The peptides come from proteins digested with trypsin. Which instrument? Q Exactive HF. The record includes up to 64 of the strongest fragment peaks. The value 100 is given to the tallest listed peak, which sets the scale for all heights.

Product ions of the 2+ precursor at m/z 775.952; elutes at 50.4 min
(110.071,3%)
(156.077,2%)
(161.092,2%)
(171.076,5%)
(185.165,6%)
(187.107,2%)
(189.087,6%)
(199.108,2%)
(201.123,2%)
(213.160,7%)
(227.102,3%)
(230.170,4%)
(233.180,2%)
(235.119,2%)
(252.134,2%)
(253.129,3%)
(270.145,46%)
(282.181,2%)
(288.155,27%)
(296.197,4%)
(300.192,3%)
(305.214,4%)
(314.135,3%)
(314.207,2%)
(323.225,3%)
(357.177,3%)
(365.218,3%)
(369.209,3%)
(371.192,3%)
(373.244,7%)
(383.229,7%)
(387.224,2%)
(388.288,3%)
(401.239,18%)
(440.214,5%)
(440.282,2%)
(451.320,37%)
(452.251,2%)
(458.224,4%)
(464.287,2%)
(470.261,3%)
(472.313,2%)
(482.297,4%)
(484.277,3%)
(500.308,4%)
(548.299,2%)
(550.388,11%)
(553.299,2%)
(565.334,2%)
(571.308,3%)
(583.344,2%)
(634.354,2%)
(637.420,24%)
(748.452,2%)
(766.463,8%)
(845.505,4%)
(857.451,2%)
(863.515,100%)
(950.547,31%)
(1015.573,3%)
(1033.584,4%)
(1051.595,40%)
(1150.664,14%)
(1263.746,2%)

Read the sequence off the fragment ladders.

Precursor: m/z 775.952; charge: 2+; neutral mass: 1549.889 Da.

y series read C-terminus first; origin at water plus a proton (19.018):
y1 451.320: +432.302 = K(+304.21)
y2 550.388: +99.068 = V
y3 637.420: +87.032 = S
y4 766.463: +129.043 = E
y5 863.515: +97.052 = P
y6 950.547: +87.032 = S
y7 1051.595: +101.048 = T
y8 1150.664: +99.069 = V
y9 1263.746: +113.082 = L/I
Last y -> MH+ (whole peptide): 287.15 = a gap (could be M + R, in either order)

For the b series, read from the N-terminus and start from a proton (1.007):
b2 189.087: +188.080 = a gap (could be G + M, or S + T, in either order)
b3 288.155: +99.068 = V
b4 401.239: +113.084 = L/I
b5 500.308: +99.069 = V

What the steps support is <188.080>VLVTSPESVK(+304.21); they leave the rest open. L stands for leucine or isoleucine, which have the same mass.

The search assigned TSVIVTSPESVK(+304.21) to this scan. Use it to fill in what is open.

TS accounts for the 188.080 gap (calc. 188.080).
Calculated mass 1549.889 Da; observed 1549.889 Da.

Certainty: confident
Marked peaks: y1 (451.320), y2 (550.388), y3 (637.420), y4 (766.463), y5 (863.515), y6 (950.547), y7 (1051.595), y8 (1150.664), y9 (1263.746), b2 (189.087), b3 (288.155), b4 (401.239), b5 (500.308), y4-H2O (748.452), y5-H2O (845.505), y7-H2O (1033.584), b2-H2O (171.076), b3-H2O (270.145), b4-H2O (383.229), b5-H2O (482.297), b6-H2O (583.344), a2 (161.092), a4 (373.244), a5 (472.313), internal VI-CO (185.165), internal SV (187.107), internal PE-CO (199.108), internal VT (201.123), internal VI (213.160), internal PE (227.102), internal SVI-H2O (282.181), internal IVT-H2O (296.197), internal SVI (300.192), internal SPE (314.135), internal IVT (314.207), cleaved tag (305.214)